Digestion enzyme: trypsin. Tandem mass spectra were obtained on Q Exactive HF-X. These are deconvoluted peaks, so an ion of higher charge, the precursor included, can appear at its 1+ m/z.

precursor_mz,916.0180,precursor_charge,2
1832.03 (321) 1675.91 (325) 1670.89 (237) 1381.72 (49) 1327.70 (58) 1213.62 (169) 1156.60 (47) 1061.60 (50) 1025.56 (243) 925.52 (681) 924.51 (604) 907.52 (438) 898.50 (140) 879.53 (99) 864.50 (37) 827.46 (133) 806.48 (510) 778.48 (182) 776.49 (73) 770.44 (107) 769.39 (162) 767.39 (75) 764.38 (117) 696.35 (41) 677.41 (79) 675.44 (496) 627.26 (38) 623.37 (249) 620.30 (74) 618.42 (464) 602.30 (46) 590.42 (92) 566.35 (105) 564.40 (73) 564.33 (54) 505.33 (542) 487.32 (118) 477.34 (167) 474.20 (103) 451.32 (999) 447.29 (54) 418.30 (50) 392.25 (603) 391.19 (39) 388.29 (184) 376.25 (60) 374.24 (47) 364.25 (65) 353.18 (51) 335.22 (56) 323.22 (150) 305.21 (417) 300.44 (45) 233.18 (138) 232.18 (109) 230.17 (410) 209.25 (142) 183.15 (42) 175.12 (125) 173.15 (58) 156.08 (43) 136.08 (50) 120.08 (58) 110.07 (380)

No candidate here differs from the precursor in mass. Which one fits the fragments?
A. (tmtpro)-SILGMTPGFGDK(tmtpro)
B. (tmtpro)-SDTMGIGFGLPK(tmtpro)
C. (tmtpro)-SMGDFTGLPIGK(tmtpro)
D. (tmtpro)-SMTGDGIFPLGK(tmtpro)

A
A count of matched b and y ions gives 16 for A, 2 for B, 2 for C and 2 for D.

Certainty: very high
Peak identities: y1 at 451.32, y2 at 566.35, y3 at 623.37, y4 at 770.44, y5 at 827.46, y6 at 924.51, y7 at 1025.56, y8 at 1156.60, y9 at 1213.62, b1 at 392.25, b2 at 505.33, b3 at 618.42, b4 at 675.44, b5 at 806.48, b6 at 907.52, b8 at 1061.60, b2-18 at 487.32, a1 at 364.25, a2 at 477.34, a3 at 590.42, a5 at 778.48, a6 at 879.53, int(PGFGD) at 474.20, imm F at 120.08, cleaved tag at 305.21, y6 isotope at 925.52